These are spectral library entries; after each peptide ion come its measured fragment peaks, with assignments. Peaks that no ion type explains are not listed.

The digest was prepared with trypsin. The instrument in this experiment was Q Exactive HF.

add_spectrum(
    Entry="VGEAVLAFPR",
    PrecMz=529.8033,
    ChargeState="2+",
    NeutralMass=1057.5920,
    MZ=np.array([102.055, 120.081, 129.102, 157.097, 175.119, 255.145, 258.109, 258.145, 272.168, 284.197, 286.140, 300.156, 357.174, 419.241, 490.276, 603.361, 702.426, 773.466, 902.511, 959.538]),
    ab=np.array([36, 53, 78, 39, 52, 33, 44, 33, 27, 17, 22, 19, 26, 22, 61, 100, 53, 36, 23, 63]),
    label=["immonium E", "immonium F", "a2", "b2", "y1", "y2-NH3", "GEA internal", "a3", "y2", "AVL internal", "b3", "EAV internal", "b4", "y3", "y4", "y5", "y6", "y7", "y8", "y9"]
)
Certainty: high, 99%

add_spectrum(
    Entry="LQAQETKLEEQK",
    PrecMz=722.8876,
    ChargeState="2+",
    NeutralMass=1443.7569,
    MZ=np.array([101.071, 129.102, 130.086, 147.113, 200.102, 214.153, 225.123, 242.150, 257.160, 258.109, 258.145, 275.170, 311.136, 313.186, 329.144, 386.201, 404.215, 533.256, 558.287, 577.299, 602.315, 646.340, 657.339, 657.833, 658.333, 666.341, 713.880, 774.438, 875.480, 1004.521, 1115.557, 1132.586, 1170.598, 1186.604, 1203.622]),
    ab=np.array([15, 100, 19, 51, 17, 7, 29, 85, 13, 9, 26, 18, 8, 38, 7, 11, 8, 15, 11, 7, 25, 22, 17, 27, 36, 15, 13, 12, 24, 27, 11, 15, 9, 7, 69]),
    label=["immonium Q", "y1-H2O", "y1-NH3", "y1", "QA internal", "a2", "b2-NH3", "b2", "y2-H2O", "QE internal", "y2-NH3", "y2", "AQE-H2O internal", "b3", "AQE internal", "y3-H2O", "y3", "y4", "y9-NH3(2+)", "b10-NH3(2+)", "y10(2+)", "y5", "y11-H2O(2+)", "y11-NH3(2+)", "y11-NH3(2+) iso1", "y11(2+)", "p-H2O(2+)", "y6", "y7", "y8", "y9-NH3", "y9", "b10", "y10-NH3", "y10"]
)
Certainty: high, 99%

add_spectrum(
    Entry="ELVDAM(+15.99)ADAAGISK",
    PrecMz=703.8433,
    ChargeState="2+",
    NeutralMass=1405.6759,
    MZ=np.array([129.102, 130.086, 147.112, 200.103, 215.138, 225.123, 234.144, 243.133, 286.138, 313.186, 329.181, 404.250, 439.216, 475.284, 546.326, 661.349, 732.385, 815.419, 879.421, 950.451, 1001.490, 1065.487, 1164.552]),
    ab=np.array([82, 22, 48, 50, 100, 16, 37, 72, 13, 19, 24, 24, 16, 17, 23, 21, 49, 14, 28, 18, 27, 43, 11]),
    label=["y1-H2O", "y1-NH3", "y1", "AAG internal", "a2", "b2-H2O", "y2", "b2", "VDA internal", "AAGI internal", "AGIS internal", "y4", "b4-H2O", "y5", "y6", "y7", "y8", "y9-CH4SO", "y9", "y10", "y11-CH4SO", "y11", "y12"]
)
Certainty: high, 99%

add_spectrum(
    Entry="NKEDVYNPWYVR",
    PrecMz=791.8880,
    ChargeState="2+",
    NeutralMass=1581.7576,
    MZ=np.array([102.055, 136.075, 158.092, 175.118, 226.118, 243.142, 354.174, 355.158, 372.188, 373.171, 487.211, 720.381, 783.376, 834.427, 997.485, 1096.556, 1211.580, 1340.628]),
    ab=np.array([18, 94, 12, 100, 47, 27, 13, 15, 22, 12, 14, 48, 14, 28, 46, 28, 50, 51]),
    label=["immonium E", "immonium Y", "y1-NH3", "y1", "b2-NH3", "b2", "b3-H2O", "b3-NH3", "b3", "KED internal", "b4", "y5", "p-NH3(2+)", "y6", "y7", "y8", "y9", "y10"]
)
Certainty: high, 99%